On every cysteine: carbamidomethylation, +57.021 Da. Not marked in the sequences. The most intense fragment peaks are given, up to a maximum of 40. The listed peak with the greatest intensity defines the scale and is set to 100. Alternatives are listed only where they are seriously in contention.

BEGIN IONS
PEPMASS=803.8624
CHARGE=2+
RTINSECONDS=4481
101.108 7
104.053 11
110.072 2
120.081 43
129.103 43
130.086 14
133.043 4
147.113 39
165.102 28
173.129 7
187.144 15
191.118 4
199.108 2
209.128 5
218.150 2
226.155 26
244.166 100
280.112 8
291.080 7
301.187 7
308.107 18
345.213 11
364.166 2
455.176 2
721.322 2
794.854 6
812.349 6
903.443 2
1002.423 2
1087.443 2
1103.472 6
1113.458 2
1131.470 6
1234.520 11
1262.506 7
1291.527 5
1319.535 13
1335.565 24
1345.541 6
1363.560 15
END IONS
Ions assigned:
m/z 101.108: imm. K
m/z 104.053: imm. M
m/z 120.081: imm. F
m/z 129.103: y_1-18
m/z 130.086: y_1-17
m/z 133.043: imm. C(cam)
m/z 147.113: y_1
m/z 199.108: int(TP)
m/z 226.155: y_2-18
m/z 244.166: y_2
m/z 280.112: a_2
m/z 308.107: b_2
m/z 345.213: y_3
m/z 455.176: b_3
m/z 721.322: y_12-18^2
m/z 794.854: parent-18^2
m/z 812.349: b_6
m/z 1103.472: a_9
m/z 1113.458: b_9-18
m/z 1131.470: b_9
m/z 1234.520: a_10
m/z 1262.506: b_10
m/z 1335.565: a_11
m/z 1345.541: b_11-18
m/z 1363.560: b_11
Rank 1: FCFSNRMSTMTPK
How sure: 99%
Competing matches: none
PTMs: only the fixed ones; Elemental formula: C68H107N19O20S3; Error: +0.0 ppm; Explained intensity: 80%; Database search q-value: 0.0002; Precursor neutral mass: 1605.710 Da

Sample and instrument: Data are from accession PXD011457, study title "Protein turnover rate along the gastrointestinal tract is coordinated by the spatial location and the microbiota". Species: Mus musculus. Epithelial cells were lysed in boiling SDS buffer, digested with LysC by FASP and fractionated by SAX into pH fractions. Mucus samples were prepared by FASP with guanidinium chloride. Analysis was by nanoLC-MS/MS on a Q Exactive. The sample: fraction: SAX fraction pH 11. The spectra were recorded with HCD fragmentation.